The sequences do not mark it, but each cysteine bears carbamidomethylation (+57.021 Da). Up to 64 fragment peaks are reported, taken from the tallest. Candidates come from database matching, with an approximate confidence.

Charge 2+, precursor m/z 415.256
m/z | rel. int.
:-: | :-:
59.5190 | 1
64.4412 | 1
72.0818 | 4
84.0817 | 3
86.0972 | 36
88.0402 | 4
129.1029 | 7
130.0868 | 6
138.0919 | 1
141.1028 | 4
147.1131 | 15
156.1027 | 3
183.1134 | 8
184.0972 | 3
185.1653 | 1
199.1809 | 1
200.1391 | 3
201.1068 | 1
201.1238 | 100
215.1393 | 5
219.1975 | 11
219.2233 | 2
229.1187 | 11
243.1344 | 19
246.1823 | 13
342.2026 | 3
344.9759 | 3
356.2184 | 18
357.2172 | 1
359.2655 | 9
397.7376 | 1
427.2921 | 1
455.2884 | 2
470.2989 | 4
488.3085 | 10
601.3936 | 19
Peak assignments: {"y1": 147.1131, "y2": 246.1823, "y3": 359.2655, "y4": 488.3085, "y5": 601.3936, "b2": 229.1187, "b3": 342.2026, "y1-18": 129.1029, "y1-17": 130.0868, "y4-18": 470.2989, "a1": 88.0402, "a2": 201.1238, "internal LE-28": 215.1393, "internal LE": 243.1344, "internal LLE": 356.2184, "internal LELV": 455.2884, "imm(V)": 72.0818, "imm(K-17)": 84.0817, "imm(L/I)": 86.0972}
What it could be: {"DLLELVK": "99%"}
Modified residues: none | Chemical formula: C38H68N8O12 | Intensity explained: 86% | Backbone bonds with an ion: 5 of 6 | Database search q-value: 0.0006

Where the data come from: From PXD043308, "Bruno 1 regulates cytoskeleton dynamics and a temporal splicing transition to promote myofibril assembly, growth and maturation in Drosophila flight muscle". Source organism: Drosophila melanogaster. Sample conditions: material: flight muscle. Cleaved with trypsin. Instrument: Q Exactive HF (fragmentation by HCD).